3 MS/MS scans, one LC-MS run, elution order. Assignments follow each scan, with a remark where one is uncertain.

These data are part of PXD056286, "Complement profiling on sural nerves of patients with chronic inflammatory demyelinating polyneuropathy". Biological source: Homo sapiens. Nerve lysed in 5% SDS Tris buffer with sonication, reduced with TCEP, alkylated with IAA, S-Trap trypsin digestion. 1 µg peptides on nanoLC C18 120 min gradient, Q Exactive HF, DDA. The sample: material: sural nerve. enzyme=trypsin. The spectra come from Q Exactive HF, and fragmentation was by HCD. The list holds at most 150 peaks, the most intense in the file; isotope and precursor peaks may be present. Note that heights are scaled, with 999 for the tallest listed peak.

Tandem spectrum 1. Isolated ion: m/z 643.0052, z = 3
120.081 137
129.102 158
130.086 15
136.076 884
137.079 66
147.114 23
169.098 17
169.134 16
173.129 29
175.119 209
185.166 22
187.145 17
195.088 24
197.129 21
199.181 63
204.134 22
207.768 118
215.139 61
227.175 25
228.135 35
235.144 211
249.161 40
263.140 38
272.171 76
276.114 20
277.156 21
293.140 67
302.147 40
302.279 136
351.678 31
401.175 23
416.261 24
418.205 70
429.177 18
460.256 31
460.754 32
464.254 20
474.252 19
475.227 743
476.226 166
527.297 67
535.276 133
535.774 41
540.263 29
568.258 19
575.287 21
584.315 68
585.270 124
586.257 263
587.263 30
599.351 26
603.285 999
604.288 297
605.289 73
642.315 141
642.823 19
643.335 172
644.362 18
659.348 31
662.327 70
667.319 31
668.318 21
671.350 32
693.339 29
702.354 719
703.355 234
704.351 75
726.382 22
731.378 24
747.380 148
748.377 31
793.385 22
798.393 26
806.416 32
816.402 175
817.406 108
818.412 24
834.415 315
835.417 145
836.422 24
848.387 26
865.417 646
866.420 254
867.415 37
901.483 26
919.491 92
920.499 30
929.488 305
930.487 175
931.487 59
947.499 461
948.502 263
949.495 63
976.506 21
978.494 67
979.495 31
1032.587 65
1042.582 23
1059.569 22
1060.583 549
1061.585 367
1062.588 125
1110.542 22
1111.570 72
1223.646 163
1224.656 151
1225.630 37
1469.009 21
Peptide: unidentified
Measured neutral mass: 1925.994 Da

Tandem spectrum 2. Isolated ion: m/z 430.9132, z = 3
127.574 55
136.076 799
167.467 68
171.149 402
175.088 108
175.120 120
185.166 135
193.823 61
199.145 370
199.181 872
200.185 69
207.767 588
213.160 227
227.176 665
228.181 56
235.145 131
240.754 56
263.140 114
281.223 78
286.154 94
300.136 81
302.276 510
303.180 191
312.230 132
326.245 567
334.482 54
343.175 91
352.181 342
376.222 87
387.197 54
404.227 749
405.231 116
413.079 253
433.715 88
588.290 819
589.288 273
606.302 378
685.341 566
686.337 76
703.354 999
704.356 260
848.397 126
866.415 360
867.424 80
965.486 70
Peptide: no peptide assigned
Measured neutral mass: 1289.718 Da

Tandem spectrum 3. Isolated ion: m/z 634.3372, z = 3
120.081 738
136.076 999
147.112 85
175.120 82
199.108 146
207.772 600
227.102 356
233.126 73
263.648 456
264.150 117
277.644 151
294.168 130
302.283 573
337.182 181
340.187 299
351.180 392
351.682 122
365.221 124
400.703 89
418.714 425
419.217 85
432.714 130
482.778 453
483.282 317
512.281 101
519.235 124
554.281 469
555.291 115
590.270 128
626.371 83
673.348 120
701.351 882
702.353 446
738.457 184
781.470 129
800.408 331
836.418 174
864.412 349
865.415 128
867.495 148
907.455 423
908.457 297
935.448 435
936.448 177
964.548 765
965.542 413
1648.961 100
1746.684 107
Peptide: not identified
Measured neutral mass: 1899.990 Da